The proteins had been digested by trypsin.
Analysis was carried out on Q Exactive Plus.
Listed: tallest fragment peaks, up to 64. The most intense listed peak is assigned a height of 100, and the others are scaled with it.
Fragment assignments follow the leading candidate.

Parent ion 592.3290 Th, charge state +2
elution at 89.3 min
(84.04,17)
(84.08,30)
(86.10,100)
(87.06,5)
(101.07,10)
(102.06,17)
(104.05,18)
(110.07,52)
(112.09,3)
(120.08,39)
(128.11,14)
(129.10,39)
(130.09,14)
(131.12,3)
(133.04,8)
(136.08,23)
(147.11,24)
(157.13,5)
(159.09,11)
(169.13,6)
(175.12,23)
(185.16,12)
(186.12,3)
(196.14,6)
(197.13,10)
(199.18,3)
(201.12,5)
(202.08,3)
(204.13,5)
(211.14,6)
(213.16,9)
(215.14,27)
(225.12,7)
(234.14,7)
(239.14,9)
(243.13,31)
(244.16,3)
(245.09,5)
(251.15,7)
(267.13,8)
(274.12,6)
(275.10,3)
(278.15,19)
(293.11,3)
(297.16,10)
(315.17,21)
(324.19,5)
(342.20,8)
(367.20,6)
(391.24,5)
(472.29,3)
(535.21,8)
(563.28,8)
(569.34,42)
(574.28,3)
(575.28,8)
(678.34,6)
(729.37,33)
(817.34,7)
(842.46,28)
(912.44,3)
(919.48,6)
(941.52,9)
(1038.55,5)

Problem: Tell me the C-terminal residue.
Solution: Arginine (R)

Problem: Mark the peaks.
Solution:
175.12 y1+
472.29 y4+
569.34 y5+
729.37 y6+
842.46 y7+
941.52 y8+
243.13 b2+
342.20 b3+
225.12 b2-H2O+
324.19 b3-H2O+
102.06 a1+
215.14 a2+
84.04 imm. E-H2O
86.10 imm. L/I
112.09 imm. R-NH3
133.04 imm. C(cam)

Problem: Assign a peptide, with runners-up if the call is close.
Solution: ELVIC(+57.02)PPVTR
Estimated probability: 99%

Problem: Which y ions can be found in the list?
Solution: y1, y4, y5, y6, y7 and y8.